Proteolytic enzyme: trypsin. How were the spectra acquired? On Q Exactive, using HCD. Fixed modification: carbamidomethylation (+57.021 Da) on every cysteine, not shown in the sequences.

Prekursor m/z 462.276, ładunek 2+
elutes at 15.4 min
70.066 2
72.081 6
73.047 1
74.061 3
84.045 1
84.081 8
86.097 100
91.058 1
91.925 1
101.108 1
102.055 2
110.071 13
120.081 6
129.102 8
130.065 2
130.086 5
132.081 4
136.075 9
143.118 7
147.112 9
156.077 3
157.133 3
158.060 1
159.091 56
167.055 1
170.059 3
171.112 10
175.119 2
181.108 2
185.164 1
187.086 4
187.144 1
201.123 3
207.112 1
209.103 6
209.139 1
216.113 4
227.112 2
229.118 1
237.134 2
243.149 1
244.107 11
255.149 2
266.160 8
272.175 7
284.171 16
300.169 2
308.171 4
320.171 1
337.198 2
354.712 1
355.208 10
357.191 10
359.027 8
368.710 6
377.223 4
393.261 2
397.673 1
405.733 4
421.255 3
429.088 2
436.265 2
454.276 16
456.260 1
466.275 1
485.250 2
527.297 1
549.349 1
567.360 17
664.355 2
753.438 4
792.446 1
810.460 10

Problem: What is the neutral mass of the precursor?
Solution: First m/z − 1.00728, then × 2: 922.537 Da.

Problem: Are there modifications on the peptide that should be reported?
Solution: No reportable modification.

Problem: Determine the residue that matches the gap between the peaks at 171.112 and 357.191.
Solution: The gap amounts to 186.079; the matching residue is tryptophan (W) at residue mass 186.079.

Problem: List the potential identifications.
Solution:
* LGWIVAHK (confidence 0.99)

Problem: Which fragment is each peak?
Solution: [(147.11, "y1"), (284.17, "y2"), (355.21, "y3"), (454.28, "y4"), (567.36, "y5"), (753.44, "y6"), (377.22, "y6²⁺"), (810.46, "y7"), (405.73, "y7²⁺"), (171.11, "b2"), (357.19, "b3"), (129.10, "y1-H2O"), (130.09, "y1-NH3"), (266.16, "y2-H2O"), (337.20, "y3-H2O"), (436.27, "y4-H2O"), (368.71, "y6-NH3²⁺"), (143.12, "a2"), (181.11, "int. AH-CO"), (209.10, "int. AH"), (216.11, "int. GW-CO"), (244.11, "int. GW"), (272.18, "int. WI-CO"), (300.17, "int. WI"), (308.17, "int. VAH"), (421.26, "int. IVAH"), (456.26, "int. GWIV"), (72.08, "Imm-V"), (84.08, "Imm-K-NH3"), (86.10, "Imm-L/I"), (101.11, "Imm-K"), (110.07, "Imm-H"), (159.09, "Imm-W")]

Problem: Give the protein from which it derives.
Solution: Aminotransferase, class I (COPRO5265_0556, B5Y814, Coprothermobacter proteolyticus), residues 252 to 259.

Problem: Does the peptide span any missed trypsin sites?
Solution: None present.

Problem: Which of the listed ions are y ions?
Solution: y1, y2, y3, y4, y5, y6 and y7.

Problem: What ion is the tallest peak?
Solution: m/z 86.097 is Imm-L/I: the immonium ion of leucine or isoleucine.